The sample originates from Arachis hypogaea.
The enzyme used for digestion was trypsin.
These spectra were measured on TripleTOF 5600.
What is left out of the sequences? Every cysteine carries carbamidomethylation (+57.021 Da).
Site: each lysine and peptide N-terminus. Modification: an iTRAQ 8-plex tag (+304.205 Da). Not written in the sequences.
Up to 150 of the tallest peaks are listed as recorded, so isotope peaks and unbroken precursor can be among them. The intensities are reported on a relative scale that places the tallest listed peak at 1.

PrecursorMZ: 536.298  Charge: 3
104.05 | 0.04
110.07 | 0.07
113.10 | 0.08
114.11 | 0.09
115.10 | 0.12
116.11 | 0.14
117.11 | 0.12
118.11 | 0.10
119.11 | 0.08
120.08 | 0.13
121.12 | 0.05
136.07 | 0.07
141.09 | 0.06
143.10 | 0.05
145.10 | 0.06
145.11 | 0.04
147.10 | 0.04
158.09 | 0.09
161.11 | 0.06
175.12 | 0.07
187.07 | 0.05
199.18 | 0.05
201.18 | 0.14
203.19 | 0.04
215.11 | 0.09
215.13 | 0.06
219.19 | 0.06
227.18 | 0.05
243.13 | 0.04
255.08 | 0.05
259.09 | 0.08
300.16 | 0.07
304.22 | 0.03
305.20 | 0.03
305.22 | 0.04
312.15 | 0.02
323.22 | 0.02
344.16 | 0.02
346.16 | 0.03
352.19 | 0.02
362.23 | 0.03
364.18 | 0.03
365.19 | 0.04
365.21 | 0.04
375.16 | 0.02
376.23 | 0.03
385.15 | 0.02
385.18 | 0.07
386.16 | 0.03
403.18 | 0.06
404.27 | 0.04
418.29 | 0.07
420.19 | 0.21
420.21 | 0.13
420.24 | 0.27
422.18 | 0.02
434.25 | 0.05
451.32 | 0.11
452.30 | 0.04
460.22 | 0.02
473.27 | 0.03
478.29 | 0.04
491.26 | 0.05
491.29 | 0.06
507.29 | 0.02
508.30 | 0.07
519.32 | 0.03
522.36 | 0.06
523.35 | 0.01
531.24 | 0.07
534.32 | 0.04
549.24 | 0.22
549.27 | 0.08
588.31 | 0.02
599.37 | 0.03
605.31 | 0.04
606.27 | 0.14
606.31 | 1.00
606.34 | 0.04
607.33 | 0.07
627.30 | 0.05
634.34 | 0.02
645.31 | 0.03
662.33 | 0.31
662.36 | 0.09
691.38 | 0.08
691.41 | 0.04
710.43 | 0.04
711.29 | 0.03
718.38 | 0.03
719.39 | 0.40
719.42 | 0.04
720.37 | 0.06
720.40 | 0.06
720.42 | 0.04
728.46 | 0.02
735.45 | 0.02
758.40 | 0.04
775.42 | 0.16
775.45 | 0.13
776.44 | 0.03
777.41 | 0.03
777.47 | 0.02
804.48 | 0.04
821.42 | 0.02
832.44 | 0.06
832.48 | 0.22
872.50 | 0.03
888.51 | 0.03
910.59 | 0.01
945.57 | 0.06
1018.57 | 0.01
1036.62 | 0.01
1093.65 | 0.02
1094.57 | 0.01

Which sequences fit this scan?
DADLIILEGMGR - confident

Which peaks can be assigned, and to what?
ion	m/z
reporter ion	113.10
reporter ion	114.11
reporter ion	115.10
reporter ion	116.11
reporter ion	117.11
reporter ion	118.11
reporter ion	119.11
reporter ion	121.12
y1	175.12
y2-NH3	215.11
internal LI	227.18
internal LE	243.13
internal ADL	300.16
whole tag	305.22
y4-NH3	403.18
y4	420.21
b1	420.24
b2-H2O	473.27
y5-H2O	531.24
y5	549.24
b3	606.31
y6-NH3	645.31
y6	662.33
b4	719.39
y7-NH3	758.40
y7	775.42
a5	804.48
b5	832.48
y8	888.51
b6	945.57

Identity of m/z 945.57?
The peak at m/z 945.57 is b6: the first 6 residues (DADLII), charge 1+.